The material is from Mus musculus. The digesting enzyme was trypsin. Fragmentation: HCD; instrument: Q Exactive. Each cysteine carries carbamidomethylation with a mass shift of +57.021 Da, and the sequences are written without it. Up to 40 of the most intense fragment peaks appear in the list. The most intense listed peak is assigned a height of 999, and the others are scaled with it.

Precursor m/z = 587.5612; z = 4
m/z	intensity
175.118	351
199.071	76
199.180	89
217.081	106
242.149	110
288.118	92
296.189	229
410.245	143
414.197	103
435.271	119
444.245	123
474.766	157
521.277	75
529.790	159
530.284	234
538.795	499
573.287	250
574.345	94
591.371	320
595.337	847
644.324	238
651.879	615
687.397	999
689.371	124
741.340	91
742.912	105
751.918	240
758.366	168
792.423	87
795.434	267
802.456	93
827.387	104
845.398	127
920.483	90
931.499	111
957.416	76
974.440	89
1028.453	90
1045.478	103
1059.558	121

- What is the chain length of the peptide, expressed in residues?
  20 residues long.

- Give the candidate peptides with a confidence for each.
  - KSDLEANSEALIQEIDFLRR, secure

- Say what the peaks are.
  - y(1), 175.12
- y(4), 591.37
- y(4) 2+, 296.19
- y(6) 2+, 410.25
- y(7) 2+, 474.77
- y(8) 2+, 538.80
- y(9) 2+, 595.34
- y(10) 2+, 651.88
- y(11) 2+, 687.40
- y(12) 2+, 751.92
- y(13) 2+, 795.43
- b(4), 444.25
- b(5), 573.29
- b(6), 644.32
- b(7), 758.37
- b(8), 845.40
- b(9), 974.44
- b(10), 1045.48
- y(4)-NH3, 574.35
- y(5)-NH3, 689.37
- y(6)-NH3, 802.46
- y(7)-NH3, 931.50
- y(8)-NH3, 1059.56
- y(8)-H2O 2+, 529.79
- y(8)-NH3 2+, 530.28
- y(12)-H2O 2+, 742.91
- b(7)-NH3, 741.34
- b(8)-H2O, 827.39
- b(8)-H2O 2+, 414.20
- b(9)-NH3, 957.42
- b(10)-NH3, 1028.45
- int. SE-H2O, 199.07
- int. SE, 217.08
- int. IQ, 242.15
- int. SEA, 288.12

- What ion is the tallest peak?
  The identity of the m/z 687.397 peak is y(11) 2+: the last 11 residues (ALIQEIDFLRR), charge 2+.

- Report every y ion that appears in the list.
  y1, y4, y6, y7, y8, y9, y10, y11, y12 and y13.